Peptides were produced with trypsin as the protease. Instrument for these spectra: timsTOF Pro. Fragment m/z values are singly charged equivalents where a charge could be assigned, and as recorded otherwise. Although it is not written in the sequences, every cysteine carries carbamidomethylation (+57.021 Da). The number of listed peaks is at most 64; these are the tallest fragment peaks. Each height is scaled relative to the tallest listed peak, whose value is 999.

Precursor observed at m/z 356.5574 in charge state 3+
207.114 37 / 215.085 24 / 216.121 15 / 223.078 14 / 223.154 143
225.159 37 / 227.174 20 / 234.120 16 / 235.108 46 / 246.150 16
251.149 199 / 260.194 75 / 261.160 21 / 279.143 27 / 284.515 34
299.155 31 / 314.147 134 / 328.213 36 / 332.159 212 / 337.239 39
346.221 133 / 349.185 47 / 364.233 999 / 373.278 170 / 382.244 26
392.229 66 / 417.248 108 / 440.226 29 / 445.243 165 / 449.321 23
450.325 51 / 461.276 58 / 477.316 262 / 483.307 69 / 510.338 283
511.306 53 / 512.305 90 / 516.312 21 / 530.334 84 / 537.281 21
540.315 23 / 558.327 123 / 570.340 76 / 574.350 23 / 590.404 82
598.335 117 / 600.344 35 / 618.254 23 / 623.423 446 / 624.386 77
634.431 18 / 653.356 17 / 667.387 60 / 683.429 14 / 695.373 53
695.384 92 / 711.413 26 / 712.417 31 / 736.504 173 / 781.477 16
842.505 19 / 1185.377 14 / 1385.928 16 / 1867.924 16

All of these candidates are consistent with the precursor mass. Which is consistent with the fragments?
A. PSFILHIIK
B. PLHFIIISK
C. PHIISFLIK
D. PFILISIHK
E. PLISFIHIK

It is A, PSFILHIIK.

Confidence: secure, 99%
Annotation:
ion	m/z
y2	260.194
y3	373.278
y4	510.338
y5	623.423
y6	736.504
b3	332.159
b4	445.243
b5	558.327
b6	695.384
b8^2+	461.276
b3-18	314.147
b5-18	540.315
a4	417.248
a5	530.334
a6	667.387
internal-ILH	364.233
internal-ILHI	477.316